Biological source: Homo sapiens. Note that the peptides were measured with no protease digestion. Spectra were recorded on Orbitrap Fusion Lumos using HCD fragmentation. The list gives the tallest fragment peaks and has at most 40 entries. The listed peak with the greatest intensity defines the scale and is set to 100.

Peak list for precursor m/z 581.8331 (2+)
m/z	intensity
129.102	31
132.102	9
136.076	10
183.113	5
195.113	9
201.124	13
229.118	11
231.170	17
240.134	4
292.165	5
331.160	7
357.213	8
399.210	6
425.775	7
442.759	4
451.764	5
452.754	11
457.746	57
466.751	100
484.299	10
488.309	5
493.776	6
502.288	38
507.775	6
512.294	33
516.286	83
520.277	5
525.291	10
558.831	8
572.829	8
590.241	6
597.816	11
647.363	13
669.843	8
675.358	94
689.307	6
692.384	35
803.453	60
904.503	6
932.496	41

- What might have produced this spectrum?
  RQNIYKEVI, 99%

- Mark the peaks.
  466.75 = b7++, 675.36 = b5+, 516.29 = b8++, 803.45 = b6+, 457.75 = b7-H2O++, 932.50 = b7+, 512.29 = b4+, 231.17 = y2+, 647.36 = a5+, 201.12 = internal-EV-CO, 229.12 = internal-EV, 484.30 = a4+, 136.08 = Y immonium, 132.10 = y1+, 572.83 = parent-H2O++, 357.21 = internal-KEV, 904.50 = a7+, 399.21 = b3+, 507.78 = b8-NH3++, 520.28 = internal-YKEV, 488.31 = y4+, 292.17 = internal-YK

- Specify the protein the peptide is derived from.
  Synaptojanin-1 (SYNJ1, O43426), residues 878 to 886.

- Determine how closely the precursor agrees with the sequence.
  The m/z should be 581.8326 in theory, so the error is +0.9 ppm.

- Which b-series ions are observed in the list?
  b3, b4, b5, b6, b7 and b8.